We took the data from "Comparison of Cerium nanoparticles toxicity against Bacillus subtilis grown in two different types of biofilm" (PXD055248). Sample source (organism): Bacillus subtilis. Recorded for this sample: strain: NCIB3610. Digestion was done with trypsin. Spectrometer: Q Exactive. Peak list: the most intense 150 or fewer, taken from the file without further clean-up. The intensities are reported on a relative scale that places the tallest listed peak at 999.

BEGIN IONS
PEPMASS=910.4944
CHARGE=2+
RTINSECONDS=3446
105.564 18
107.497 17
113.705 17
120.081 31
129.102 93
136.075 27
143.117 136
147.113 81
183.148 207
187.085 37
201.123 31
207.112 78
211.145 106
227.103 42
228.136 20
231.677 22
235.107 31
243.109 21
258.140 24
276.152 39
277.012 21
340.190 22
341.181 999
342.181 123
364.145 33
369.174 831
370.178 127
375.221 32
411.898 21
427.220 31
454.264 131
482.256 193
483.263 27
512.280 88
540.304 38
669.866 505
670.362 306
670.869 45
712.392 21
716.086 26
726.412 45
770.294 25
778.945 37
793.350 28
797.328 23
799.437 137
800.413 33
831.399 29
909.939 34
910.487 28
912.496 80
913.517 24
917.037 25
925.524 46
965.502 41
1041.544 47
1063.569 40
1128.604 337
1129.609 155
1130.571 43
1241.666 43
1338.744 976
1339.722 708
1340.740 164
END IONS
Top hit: [Gln->pyro-Glu]-QSGIIPISELSSLHVEK
Probability: 99%
Other possibilities: none found
Modifications: cyclisation to pyroglutamate on the N-terminus
Chemical formula: C81H134N20O27
Mass error: +0.8 ppm
Matched intensity: 75%
Cleavages seen: 12 of 16
Organism: Bacillus subtilis
Precursor neutral mass: 1818.974 Da
Order not fixed by the main ion series: Q1-I4, S12-L13
Peak labels:
y1 +K	147.113
y2 +E	276.152
y3 +V	375.221
y4 +H	512.280
y6 +SL	712.392
y7 +S	799.437
y8 +L	912.496
y9 +E	1041.544
y10 +S	1128.604
y11 +I	1241.666
y12 +P	1338.744
y12²⁺	669.866
y13²⁺ +I	726.412
b4	369.174
b5 +I	482.256
y1-H2O	129.102
y2-H2O	258.140
a4	341.181
a5	454.264
parent²⁺	910.487
internal-IP-CO	183.148
internal-IS	201.123
internal-IP	211.145
internal-PISEL	540.304
a4 M+1	342.181
b4 M+1	370.178
b5 M+1	483.263
y12²⁺ M+1	670.362
y12²⁺ M+2	670.869
y10 M+1	1129.609